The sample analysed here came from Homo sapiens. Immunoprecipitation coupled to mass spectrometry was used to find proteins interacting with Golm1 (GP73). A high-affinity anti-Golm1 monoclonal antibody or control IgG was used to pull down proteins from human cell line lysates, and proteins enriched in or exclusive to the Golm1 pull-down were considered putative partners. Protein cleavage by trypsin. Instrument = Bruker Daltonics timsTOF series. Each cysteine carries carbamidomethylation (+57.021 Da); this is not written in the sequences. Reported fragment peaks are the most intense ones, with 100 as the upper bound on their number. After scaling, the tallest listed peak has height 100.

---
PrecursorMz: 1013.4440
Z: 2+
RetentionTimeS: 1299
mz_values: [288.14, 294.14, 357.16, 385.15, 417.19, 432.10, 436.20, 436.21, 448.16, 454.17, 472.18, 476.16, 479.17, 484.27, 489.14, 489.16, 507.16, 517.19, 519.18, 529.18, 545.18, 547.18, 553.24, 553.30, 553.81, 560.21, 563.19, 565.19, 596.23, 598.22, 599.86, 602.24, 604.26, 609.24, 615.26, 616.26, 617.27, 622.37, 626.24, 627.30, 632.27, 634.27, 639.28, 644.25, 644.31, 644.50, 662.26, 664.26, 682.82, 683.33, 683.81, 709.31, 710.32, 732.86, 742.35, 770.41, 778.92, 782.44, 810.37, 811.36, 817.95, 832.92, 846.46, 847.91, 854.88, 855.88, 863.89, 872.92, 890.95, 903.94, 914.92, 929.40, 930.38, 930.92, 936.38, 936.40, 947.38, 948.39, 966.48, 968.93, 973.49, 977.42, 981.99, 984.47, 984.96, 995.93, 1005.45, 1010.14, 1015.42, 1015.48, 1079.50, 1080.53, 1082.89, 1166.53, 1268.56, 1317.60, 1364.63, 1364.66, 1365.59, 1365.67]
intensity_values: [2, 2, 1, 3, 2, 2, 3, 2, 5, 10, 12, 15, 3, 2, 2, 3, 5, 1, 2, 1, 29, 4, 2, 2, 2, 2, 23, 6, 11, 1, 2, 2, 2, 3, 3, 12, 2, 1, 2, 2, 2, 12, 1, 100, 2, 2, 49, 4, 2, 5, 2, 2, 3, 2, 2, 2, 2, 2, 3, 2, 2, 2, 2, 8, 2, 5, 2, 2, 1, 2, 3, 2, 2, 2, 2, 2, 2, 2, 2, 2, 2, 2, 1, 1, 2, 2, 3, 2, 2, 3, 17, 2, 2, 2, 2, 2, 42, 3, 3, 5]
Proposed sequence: (ac)-LCCSVPTSPATTICSSDK
Confidence in the match: 0.90
Mods: acetylation on the N-terminus; Monoisotopic mass: 2024.8853 Da; Share of listed intensity explained: 62%; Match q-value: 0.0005; Order not fixed by the main ion series: L1-C2, P6-T7, P9-T11, S15-K18
Annotated peaks: 644.25 = b(5)-H2O, 662.26 = b(5), 1364.63 = y(13), 545.18 = b(4)-H2O, 563.19 = b(4), 1079.50 = y(10), 476.16 = b(3), 634.27 = a(5), 596.23 = y(5), 507.16 = int. CCSV, 448.16 = a(3), 855.88 = y(16)^2+, 436.20 = y(4), 810.37 = y(7), 682.82 = y(13)^2+, 709.31 = y(6), 484.27 = int. PATTI, 1166.53 = y(11), 288.14 = a(2), 947.38 = b(8)